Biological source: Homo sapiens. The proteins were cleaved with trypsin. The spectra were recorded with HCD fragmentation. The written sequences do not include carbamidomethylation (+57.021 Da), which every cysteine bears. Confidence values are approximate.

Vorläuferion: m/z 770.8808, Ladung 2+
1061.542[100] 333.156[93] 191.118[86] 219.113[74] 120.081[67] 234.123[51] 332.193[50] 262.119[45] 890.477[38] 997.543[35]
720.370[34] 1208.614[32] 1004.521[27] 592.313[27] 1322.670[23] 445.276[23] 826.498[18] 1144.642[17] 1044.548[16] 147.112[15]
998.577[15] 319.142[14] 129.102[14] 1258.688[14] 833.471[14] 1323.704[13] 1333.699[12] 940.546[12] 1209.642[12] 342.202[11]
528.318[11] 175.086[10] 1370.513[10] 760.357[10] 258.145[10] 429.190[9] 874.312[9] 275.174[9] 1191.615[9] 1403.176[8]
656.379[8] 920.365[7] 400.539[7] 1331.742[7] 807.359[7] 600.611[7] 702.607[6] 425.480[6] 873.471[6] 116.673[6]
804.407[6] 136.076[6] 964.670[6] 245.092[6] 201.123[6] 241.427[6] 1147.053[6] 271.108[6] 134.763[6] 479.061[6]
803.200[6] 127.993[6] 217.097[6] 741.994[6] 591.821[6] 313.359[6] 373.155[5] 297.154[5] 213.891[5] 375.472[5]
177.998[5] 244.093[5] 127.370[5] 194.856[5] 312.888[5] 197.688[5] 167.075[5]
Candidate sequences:
1) AFNFGNGLQM[Oxidation]LGQK [0.99]
Modifications: oxidation on M10; Chemical formula: C68H105N19O20S; Explained intensity: 65%; From protein: Fatty acid CoA ligase Acsl3 (ACSL3, O95573); Location: 144-157; Taxon: Homo sapiens; Precursor neutral mass: 1539.747 Da
Ions assigned: immonium F 120.081; y1-H2O 129.102; y1 147.112; a2 191.118; b2 219.113; internal FN-CO 234.123; y2-NH3 258.145; internal FN 262.119; y2 275.174; internal NFG 319.142; y3 332.193; b3 333.156; y4 445.276; y5-CH4SO 528.318; y5 592.313; y6 720.370; y8 890.477; y10-CH4SO 997.543; y9 1004.521; y10 1061.542; y11 1208.614